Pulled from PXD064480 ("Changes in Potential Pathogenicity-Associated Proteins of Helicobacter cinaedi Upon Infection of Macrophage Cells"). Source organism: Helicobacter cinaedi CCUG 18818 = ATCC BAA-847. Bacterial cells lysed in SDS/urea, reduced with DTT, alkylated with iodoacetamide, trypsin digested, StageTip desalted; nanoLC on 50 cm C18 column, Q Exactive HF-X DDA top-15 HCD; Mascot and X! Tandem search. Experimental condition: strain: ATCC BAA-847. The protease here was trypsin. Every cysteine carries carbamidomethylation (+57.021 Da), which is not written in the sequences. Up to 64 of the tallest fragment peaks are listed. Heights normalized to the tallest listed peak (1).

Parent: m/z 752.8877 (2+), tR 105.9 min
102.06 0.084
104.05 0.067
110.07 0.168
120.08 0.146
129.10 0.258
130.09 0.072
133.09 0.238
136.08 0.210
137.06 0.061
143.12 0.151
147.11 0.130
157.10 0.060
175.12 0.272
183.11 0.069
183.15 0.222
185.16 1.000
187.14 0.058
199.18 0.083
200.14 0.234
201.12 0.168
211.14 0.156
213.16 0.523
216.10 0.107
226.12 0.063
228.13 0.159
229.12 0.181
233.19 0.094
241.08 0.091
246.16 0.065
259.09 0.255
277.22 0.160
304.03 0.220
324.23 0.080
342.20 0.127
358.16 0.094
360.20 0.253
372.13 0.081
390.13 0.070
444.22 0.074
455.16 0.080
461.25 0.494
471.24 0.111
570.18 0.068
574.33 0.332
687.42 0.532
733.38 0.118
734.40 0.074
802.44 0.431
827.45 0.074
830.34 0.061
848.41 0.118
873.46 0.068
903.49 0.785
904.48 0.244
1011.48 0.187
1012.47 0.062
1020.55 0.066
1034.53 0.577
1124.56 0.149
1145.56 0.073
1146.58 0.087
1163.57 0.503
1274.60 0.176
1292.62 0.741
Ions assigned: 175.12 [y1 +R]; 360.20 [y3 +GQ]; 461.25 [y4 +T]; 574.33 [y5 +I]; 687.42 [y6 +L]; 802.44 [y7 +D]; 903.49 [y8 +T]; 1034.53 [y9 +M]; 1163.57 [y10 +E]; 1292.62 [y11 +E]; 213.16 [b2 +LV]; 342.20 [b3 +E]; 471.24 [b4 +E]; 444.22 [y4-NH3]; 1274.60 [y11-H2O]; 185.16 [a2]; 201.12 [int. VE-CO]; 229.12 [int. VE]; 241.08 [int. EE-H2O]; 259.09 [int. EE]; 358.16 [int. VEE]; 372.13 [int. EEM-H2O]; 390.13 [int. EEM]; 102.06 [imm E]; 104.05 [imm M]
Ranked matches:
  LVEEMTDLITGQR (99%)
Modified residues: none | Monoisotopic mass: 1503.7603 Da | Mass error: +0.4 ppm | Bonds covered: 10 of 12 | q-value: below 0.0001 | Observed mass: 1503.761 Da | Stretches of unproven order: L1-V2, G11-Q12